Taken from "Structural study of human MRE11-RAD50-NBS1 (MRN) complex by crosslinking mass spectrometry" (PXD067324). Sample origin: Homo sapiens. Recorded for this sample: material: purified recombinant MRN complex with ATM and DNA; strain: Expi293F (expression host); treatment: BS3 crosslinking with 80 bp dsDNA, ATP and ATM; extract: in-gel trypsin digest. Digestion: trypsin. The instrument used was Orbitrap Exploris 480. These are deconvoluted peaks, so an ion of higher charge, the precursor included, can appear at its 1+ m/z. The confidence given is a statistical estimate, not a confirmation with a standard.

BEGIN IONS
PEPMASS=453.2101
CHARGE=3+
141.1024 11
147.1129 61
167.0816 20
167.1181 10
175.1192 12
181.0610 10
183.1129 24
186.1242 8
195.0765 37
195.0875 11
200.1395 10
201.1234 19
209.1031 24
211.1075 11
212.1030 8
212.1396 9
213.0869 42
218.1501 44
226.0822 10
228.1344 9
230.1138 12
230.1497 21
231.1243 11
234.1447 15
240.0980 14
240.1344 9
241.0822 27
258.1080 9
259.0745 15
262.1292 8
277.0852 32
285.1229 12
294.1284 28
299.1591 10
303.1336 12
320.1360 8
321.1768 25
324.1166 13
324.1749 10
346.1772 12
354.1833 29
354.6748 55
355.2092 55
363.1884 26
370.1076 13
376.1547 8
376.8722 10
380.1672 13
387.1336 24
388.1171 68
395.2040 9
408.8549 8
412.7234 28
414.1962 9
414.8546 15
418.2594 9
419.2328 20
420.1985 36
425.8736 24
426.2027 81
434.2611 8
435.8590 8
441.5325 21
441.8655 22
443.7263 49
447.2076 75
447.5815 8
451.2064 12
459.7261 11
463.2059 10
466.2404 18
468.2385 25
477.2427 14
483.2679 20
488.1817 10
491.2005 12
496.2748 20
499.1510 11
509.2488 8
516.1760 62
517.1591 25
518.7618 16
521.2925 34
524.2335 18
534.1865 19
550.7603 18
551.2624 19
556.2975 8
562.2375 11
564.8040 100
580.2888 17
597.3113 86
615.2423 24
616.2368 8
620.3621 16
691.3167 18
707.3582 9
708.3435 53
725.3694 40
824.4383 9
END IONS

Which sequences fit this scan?
QEM[Oxidation]EVQNQHAK
Conf.: confident

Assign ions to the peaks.
147.1129 y1, 200.1395 y2-H2O, 201.1234 y2-NH3, 209.1031 int. HA, 218.1501 y2, 228.1344 int. VQ, 230.1138 a2, 240.0980 b2-H2O, 241.0822 b2-NH3, 258.1080 b2, 259.0745 int. EM[Oxidation]-H2O, 277.0852 int. EM[Oxidation], 299.1591 y5++, 354.6748 y6-NH3++, 355.2092 y3, 363.1884 y6++, 376.1547 int. M[Oxidation]EV, 380.1672 int. NQH, 387.1336 b3-H2O, 388.1171 b3-NH3, 412.7234 y7++, 447.2076 p-H2O+++, 451.2064 int. NQHA, 466.2404 y4-NH3, 468.2385 y8-H2O++, 477.2427 y8++, 483.2679 y4, 516.1760 b4-H2O, 517.1591 b4-NH3, 518.7618 y9-CH4SO++, 534.1865 b4, 550.7603 y9++, 551.2624 y9++ M+1, 580.2888 y5-NH3, 597.3113 y5, 615.2423 b5-H2O, 708.3435 y6-NH3, 725.3694 y6, 824.4383 y7

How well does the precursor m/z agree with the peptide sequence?
The calculated m/z is 453.2103, so the error is -0.5 ppm.

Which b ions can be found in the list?
b2 and b4.